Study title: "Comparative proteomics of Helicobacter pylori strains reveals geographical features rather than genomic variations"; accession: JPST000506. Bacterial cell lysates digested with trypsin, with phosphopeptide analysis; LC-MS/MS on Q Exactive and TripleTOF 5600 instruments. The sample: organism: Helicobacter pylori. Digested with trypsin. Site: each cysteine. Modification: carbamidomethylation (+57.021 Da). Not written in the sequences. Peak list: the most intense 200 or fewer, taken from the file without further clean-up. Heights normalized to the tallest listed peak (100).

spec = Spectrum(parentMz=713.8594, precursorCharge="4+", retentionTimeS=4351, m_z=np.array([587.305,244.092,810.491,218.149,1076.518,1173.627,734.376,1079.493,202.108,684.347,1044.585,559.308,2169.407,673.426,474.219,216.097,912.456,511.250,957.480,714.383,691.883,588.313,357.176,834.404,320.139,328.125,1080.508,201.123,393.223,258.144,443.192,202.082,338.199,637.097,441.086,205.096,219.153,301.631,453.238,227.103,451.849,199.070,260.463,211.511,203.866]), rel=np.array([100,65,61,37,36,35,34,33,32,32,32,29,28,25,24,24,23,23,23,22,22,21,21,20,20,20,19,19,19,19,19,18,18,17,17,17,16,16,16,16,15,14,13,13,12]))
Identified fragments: y2 +AK 218.149 | y6 673.426 | y7 +H 810.491 | y9 +AY 1044.585 | y10 +E 1173.627 | b2 +KE 258.144 | b4 +SE 474.219 | b5 +I 587.305 | b6 +F 734.376 | b10 1079.493 | y2-NH3 201.123 | y12-NH3 2+ 691.883 | a5 559.308 | internal SN 202.082 | internal FG 205.096 | internal NE-CO 216.097 | internal NE 244.092 | internal NEL 357.176 | b5 isotope 588.313
Best hit: KESEIFGSNSMNELLEAYHTQILAK
Est. probability: 90%
Mods: none | Mass error: +0.8 ppm | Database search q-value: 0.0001